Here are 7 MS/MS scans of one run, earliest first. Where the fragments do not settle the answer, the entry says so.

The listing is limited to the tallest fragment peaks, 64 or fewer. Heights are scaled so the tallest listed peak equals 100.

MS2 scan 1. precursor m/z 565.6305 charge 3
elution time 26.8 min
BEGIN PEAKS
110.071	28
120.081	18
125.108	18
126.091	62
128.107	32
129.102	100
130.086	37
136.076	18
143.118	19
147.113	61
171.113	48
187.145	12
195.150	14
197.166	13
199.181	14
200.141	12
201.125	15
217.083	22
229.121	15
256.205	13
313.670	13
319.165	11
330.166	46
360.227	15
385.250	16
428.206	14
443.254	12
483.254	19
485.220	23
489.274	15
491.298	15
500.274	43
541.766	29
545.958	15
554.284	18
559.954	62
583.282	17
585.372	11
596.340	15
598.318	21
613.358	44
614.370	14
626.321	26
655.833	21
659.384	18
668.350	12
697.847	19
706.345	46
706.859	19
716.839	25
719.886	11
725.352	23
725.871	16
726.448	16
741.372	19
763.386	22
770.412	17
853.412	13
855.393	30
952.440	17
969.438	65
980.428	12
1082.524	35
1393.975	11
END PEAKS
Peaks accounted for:
147.113,y1+ +K
360.227,y3+ +NV
489.274,y4+ +E
626.321,y5+ +H
313.670,y5++
855.393,y7+ +ND
428.206,y7++
969.438,y8+ +N
485.220,y8++
1082.524,y9+ +I
541.766,y9++
598.318,y10++ +I
655.833,y11++ +D
706.345,y12++ +T
171.113,b1+ +(ac)-K
385.250,b3+ +LT
500.274,b4+ +D
613.358,b5+ +I
726.448,b6+ +I
725.352,b12++
129.102,y1-H2O+
130.086,y1-NH3+
483.254,b4-NH3+
596.340,b5-NH3+
716.839,b12-NH3++
143.118,a1+
256.205,a2+
559.954,parent-NH3+++
201.125,internal DI-CO
217.083,internal TD
229.121,internal DI
330.166,internal LTD
443.254,internal LTDI
110.071,immonium H
Best candidate: (ac)-KLTDIINNDHENVK
Match confidence: 0.99
PTMs: acetylation on the N-terminus
Backbone bonds with an ion: 12 of 13

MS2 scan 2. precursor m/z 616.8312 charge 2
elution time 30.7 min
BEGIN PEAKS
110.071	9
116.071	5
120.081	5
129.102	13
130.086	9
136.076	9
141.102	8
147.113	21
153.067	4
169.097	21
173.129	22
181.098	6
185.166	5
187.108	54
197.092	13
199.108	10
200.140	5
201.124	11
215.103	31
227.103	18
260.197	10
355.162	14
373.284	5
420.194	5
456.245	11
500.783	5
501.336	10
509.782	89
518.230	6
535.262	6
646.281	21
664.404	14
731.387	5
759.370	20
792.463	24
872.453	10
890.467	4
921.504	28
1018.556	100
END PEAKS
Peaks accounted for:
147.113,y1+ +K
260.197,y2+ +L
373.284,y3+ +I
501.336,y4+ +Q
664.404,y5+ +Y
792.463,y6+ +Q
921.504,y7+ +E
1018.556,y8+ +P
509.782,y8++
215.103,b2+ +(ac)-AT
129.102,y1-H2O+
130.086,y1-NH3+
500.783,y8-H2O++
197.092,b2-H2O+
187.108,a2+
181.098,internal TP-H2O
199.108,internal TP
227.103,internal PE
355.162,internal PEQ
646.281,internal PEQYQ
759.370,internal PEQYQI
136.076,immonium Y
Best candidate: (ac)-ATPEQYQILK
Match confidence: 0.99
PTMs: acetylation on the N-terminus
Backbone bonds with an ion: 8 of 9

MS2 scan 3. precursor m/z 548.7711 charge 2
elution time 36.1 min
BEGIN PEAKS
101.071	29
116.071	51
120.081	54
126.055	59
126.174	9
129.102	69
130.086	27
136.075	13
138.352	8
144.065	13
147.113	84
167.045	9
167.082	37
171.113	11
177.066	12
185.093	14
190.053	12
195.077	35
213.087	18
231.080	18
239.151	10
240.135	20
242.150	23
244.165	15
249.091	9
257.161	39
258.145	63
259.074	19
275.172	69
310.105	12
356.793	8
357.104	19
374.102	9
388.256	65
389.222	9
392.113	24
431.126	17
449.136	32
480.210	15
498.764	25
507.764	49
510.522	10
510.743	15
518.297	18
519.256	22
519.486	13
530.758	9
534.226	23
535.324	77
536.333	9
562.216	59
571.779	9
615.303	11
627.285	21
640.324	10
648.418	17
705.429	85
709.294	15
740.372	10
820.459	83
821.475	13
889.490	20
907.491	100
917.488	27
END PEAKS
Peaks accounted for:
147.113,y1+ +K
275.172,y2+ +Q
388.256,y3+ +L
535.324,y4+ +F
705.429,y6+ +GL
820.459,y7+ +D
907.491,y8+ +S
190.053,b1+ +(ac)-M(ox)
392.113,b3+ +SD
449.136,b4+ +G
562.216,b5+ +L
709.294,b6+ +F
129.102,y1-H2O+
130.086,y1-NH3+
257.161,y2-H2O+
258.145,y2-NH3+
518.297,y4-NH3+
889.490,y8-H2O+
213.087,b2-CH4SO+
259.074,b2-H2O+
374.102,b3-H2O+
431.126,b4-H2O+
249.091,a2+
534.226,a5+
171.113,internal GL
242.150,internal LQ
389.222,internal FLQ
101.071,immonium Q
120.081,immonium F
Best candidate: (ac)-M(ox)SDGLFLQK
Match confidence: 0.99
PTMs: acetylation on the N-terminus and oxidation on M1
Backbone bonds with an ion: 8 of 8

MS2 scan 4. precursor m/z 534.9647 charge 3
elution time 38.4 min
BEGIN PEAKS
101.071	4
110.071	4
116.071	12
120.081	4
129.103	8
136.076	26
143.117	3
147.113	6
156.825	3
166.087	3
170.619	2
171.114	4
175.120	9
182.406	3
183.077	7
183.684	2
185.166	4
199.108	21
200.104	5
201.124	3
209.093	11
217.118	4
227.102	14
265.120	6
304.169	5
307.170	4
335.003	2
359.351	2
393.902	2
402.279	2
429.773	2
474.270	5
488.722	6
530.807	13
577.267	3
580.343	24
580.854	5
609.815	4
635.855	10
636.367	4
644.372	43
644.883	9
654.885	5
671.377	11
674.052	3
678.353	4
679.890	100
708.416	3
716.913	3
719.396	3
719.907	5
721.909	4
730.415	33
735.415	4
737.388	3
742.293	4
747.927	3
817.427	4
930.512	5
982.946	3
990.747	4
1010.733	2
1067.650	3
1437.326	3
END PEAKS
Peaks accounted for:
175.120,y1+ +R
474.270,y7++
530.807,y8++ +L
580.343,y9++ +V
644.372,y10++ +Q
679.890,y11++ +A
730.415,y12++ +T
635.855,y10-NH3++
671.377,y11-NH3++
721.909,y12-NH3++
227.102,b2-H2O+
116.071,a1+
217.118,a2+
200.104,internal AQ
101.071,immonium Q
120.081,immonium F
Best candidate: (ac)-TTAQVLIRFPMQR
Match confidence: 0.99
PTMs: acetylation on the N-terminus
Backbone bonds with an ion: 7 of 12

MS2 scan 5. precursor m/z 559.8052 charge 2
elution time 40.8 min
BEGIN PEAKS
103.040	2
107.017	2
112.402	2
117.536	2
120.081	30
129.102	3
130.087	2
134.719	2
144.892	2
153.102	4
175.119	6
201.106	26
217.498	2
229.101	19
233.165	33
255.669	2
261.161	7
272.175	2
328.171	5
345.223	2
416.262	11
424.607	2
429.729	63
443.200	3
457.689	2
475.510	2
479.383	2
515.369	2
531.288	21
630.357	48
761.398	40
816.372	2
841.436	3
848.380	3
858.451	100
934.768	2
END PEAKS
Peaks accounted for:
175.119,y1+ +R
345.223,y3+ +VA
416.262,y4+ +A
531.288,y5+ +D
630.357,y6+ +V
761.398,y7+ +M
858.451,y8+ +P
429.729,y8++
261.161,b2+ +FL
233.165,a2+
201.106,internal PM-CO
229.101,internal PM
328.171,internal PMV
120.081,immonium F
Best candidate: FLPMVDAVAR
Match confidence: 0.99
PTMs: none
Backbone bonds with an ion: 7 of 9

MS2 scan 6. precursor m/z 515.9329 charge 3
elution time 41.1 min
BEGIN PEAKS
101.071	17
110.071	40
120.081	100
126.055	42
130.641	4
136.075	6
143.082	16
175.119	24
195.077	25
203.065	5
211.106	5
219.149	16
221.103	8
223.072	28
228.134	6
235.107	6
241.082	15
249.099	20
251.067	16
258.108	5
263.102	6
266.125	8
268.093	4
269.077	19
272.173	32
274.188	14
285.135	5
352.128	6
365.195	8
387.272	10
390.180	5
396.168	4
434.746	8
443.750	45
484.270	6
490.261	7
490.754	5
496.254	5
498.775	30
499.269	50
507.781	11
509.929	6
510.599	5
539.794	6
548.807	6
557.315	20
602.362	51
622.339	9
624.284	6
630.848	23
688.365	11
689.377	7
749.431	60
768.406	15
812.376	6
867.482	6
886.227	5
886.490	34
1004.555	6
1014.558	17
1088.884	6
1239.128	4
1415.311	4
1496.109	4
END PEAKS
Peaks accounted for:
175.119,y1+ +R
274.188,y2+ +V
387.272,y3+ +I
602.362,y5+ +SQ
749.431,y6+ +F
886.490,y7+ +H
443.750,y7++
1014.558,y8+ +Q
507.781,y8++
557.315,y9++ +V
630.848,y10++ +F
688.365,y11++ +D
434.746,y7-H2O++
498.775,y8-H2O++
499.269,y8-NH3++
548.807,y9-NH3++
622.339,y10-NH3++
268.093,b2-H2O+
269.077,b2-NH3+
390.180,b6-H2O++
143.082,a1+
258.108,a2+
509.929,parent-H2O+++
228.134,internal VQ
235.107,internal FS
263.102,internal DF
266.125,internal QH
285.135,internal HF
365.195,internal VQH
101.071,immonium Q
110.071,immonium H
120.081,immonium F
Best candidate: (ac)-QDFVQHFSQIVR
Match confidence: 0.99
PTMs: acetylation on the N-terminus
Backbone bonds with an ion: 10 of 11

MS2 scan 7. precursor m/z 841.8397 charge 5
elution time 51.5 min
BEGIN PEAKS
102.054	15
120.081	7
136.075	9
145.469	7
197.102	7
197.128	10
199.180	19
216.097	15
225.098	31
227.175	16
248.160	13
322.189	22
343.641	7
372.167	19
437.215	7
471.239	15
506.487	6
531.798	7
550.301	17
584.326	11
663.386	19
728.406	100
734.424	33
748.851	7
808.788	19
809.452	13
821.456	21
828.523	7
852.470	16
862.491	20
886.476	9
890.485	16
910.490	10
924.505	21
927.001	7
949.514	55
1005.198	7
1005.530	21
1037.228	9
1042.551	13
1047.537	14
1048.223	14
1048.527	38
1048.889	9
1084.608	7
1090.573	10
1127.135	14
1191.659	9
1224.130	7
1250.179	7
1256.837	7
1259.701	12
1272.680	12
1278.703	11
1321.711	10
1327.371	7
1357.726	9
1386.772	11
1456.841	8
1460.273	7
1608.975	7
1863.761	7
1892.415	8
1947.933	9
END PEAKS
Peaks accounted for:
322.189,y2+ +FR
437.215,y3+ +D
550.301,y4+ +L
663.386,y5+ +I
734.424,y6+ +A
862.491,y7+ +Q
949.514,y8+ +S
531.798,y9++ +I
1191.659,y10+ +E
1327.371,y35+++
225.098,b2+ +SH
372.167,b3+ +F
471.239,b4+ +V
584.326,b5+ +L
808.788,b22+++
852.470,b23+++ +M
890.485,b24+++ +N
1005.198,b27+++ +TNE
1048.223,b28+++ +E
197.102,a2+
102.054,immonium E
120.081,immonium F
1005.530,b27+++ M+1
Best candidate: SHFVLIAGEPLREPVIQHGPFVMNTNEEISQAILDFR selected as M+1
Match confidence: 0.75
Close rivals: SHFVLIAGEPLREPVIQ(deam)HGPFVMNTNEEISQAILDFR (confidence 0.05)

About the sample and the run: Biological source: Homo sapiens. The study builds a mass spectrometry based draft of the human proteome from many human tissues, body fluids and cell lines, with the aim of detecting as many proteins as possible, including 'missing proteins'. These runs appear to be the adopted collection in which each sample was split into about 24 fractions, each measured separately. Protein cleavage by trypsin. Method used for fragmentation: HCD.